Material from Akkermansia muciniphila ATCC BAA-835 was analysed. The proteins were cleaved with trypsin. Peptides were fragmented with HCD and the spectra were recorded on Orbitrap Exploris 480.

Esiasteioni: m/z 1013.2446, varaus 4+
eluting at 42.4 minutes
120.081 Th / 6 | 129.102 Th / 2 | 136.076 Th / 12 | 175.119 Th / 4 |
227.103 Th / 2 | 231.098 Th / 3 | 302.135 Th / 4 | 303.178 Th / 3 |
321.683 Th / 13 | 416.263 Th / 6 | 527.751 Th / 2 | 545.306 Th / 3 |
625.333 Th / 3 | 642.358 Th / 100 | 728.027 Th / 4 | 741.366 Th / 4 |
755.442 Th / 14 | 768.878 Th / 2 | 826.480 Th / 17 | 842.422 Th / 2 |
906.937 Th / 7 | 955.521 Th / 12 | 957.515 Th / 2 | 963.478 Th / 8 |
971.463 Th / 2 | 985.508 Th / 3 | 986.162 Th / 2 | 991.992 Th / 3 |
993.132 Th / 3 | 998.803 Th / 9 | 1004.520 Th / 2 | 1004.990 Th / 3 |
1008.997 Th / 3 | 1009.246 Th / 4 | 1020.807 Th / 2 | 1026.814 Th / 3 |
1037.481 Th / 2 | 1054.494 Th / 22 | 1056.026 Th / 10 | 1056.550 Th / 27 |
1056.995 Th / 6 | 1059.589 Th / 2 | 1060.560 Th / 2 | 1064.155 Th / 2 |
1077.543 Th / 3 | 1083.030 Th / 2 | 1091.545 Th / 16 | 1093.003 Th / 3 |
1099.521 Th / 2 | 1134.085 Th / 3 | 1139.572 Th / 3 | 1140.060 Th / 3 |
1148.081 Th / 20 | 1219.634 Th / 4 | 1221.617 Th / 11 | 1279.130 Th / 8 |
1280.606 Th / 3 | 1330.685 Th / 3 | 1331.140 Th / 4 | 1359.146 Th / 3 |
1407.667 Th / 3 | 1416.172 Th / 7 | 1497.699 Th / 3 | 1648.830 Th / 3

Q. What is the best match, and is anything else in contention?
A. QRVENNPTDPQTRFELGQALFDCGNYTEAIPELQR (prob. 95%)

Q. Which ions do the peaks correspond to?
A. Imm-F = 120.081 | Imm-Y = 136.076 | y_1 = 175.119 | int. PE = 227.103 | int. TE = 231.098 | int. TEA = 302.135 | y_2 = 303.178 | y_5++ = 321.683 | y_3 = 416.263 | b_9++ = 527.751 | y_4 = 545.306 | y_5-NH3 = 625.333 | y_5 = 642.358 | b_19+++ = 728.027 | b_6 = 741.366 | y_6 = 755.442 | b_13++ = 768.878 | y_7 = 826.480 | b_14++ = 842.422 | b_15++ = 906.937 | y_8 = 955.521 | b_16++ = 963.478 | b_17++ = 991.992 | b_26+++ = 998.803 | p-NH3++++ = 1008.997 | p-NH3++++ 13C = 1009.246 | b_9 = 1054.494 | b_18++ = 1056.026 | b_19-NH3++ = 1083.030 | b_19++ = 1091.545 | b_20-NH3++ = 1139.572 | b_20++ = 1148.081 | y_10 = 1219.634 | b_21++ = 1221.617 | b_22++ = 1279.130 | b_24++ = 1359.146 | b_25++ = 1416.172 | b_26++ = 1497.699

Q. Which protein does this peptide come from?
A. Tetratricopeptide repeat protein (Amuc_1443, B2UKZ2), residues 333 to 367.

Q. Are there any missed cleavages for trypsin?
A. 2, namely after R2 and R13.

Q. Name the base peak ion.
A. m/z 642.358 corresponds to y_5, i.e. the last 5 residues (PELQR), charge 1+.

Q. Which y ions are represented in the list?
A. y1, y2, y3, y4, y5, y6, y7, y8 and y10.